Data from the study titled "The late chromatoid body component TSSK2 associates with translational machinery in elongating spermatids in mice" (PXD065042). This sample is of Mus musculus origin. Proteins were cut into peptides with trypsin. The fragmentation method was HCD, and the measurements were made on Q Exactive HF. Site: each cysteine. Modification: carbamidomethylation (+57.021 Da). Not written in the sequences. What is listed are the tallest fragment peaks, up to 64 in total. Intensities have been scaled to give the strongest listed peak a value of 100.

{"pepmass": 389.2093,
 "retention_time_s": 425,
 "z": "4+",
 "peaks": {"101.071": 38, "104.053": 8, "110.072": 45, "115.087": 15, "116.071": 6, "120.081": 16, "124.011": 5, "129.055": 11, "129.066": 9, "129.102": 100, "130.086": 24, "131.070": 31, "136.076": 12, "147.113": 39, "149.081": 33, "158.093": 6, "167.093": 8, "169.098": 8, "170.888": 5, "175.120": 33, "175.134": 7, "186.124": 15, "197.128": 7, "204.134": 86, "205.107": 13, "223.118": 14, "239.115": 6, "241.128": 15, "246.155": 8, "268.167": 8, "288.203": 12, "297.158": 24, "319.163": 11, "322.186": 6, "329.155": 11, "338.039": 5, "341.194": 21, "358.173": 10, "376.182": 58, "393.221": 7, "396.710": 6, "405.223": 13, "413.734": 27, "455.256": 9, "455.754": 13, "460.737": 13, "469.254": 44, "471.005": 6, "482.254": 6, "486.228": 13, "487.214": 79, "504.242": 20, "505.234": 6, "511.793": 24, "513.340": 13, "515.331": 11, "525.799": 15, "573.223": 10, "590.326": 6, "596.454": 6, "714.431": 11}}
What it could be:
  VGRRPDQQLQGDGK 0.99
Mods: none; Calculated monoisotopic mass: 1552.8070 Da; Error: +0.7 ppm; Explained intensity: 53%; Cleavages seen: 8 of 13; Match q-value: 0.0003; Source protein: SERPINE1 mRNA-binding protein 1 (Serbp1, Q9CY58); Residues the ladder does not order: V1-D6
Annotated peaks:
129.102 a2
204.134 y2
487.214 y5-NH3
376.182 y4
469.254 b8++
147.113 y1
101.071 Q immonium
130.086 y1-NH3
341.194 b6++
504.242 y5
525.799 b9++
186.124 y2-H2O
405.223 b7++
486.228 y5-H2O
460.737 b8-NH3++
319.163 y3
358.173 y4-H2O
396.710 b7-NH3++